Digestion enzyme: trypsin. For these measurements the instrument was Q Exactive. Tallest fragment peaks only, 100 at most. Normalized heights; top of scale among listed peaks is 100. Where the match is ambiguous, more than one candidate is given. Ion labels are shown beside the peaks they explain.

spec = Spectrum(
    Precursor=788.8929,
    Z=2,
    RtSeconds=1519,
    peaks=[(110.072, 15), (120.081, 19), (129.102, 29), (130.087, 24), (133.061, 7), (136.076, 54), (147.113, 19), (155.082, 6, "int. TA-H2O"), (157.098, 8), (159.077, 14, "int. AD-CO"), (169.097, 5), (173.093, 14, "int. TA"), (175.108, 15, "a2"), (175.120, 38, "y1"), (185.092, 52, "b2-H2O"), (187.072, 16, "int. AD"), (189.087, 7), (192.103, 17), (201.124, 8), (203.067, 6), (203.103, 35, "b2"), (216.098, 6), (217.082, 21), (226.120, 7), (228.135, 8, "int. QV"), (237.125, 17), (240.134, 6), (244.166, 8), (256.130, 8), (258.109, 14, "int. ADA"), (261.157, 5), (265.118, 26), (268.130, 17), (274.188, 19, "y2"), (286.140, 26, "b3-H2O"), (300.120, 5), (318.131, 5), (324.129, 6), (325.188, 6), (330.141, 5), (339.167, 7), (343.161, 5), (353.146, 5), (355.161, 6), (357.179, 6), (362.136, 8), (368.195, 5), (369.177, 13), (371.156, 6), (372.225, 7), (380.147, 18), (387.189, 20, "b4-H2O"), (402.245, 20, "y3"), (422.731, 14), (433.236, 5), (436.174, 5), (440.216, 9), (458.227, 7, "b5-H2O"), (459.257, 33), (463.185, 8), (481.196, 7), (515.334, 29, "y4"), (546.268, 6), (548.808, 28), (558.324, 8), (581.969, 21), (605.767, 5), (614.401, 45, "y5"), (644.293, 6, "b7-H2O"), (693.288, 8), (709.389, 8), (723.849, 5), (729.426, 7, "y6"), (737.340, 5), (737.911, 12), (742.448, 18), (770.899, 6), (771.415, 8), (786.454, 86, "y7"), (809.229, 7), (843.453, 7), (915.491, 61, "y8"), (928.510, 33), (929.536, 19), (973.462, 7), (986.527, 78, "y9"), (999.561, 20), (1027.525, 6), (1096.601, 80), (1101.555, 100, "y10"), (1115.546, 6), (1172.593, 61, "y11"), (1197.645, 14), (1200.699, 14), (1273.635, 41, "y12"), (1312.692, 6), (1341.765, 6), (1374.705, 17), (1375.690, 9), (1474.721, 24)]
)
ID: TTTTADAEGDVLQVR (prob. 99%)
Precursor mass error: -1.8 ppm
Explained intensity: 46%
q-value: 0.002
Stretches of unproven order: none
Further peaks fit a co-eluting peptide: YTDTPAGEALVSAGPK, 2+, precursor 788.90. Ions: 147.113 y1 | 244.166 y2 | 265.118 b2 | 372.225 y4 | 380.147 b3 | 459.257 y5 | 481.196 b4 | 558.324 y6 | 742.448 y8 | 928.510 y10 | 1096.601 y12 | 1197.645 y13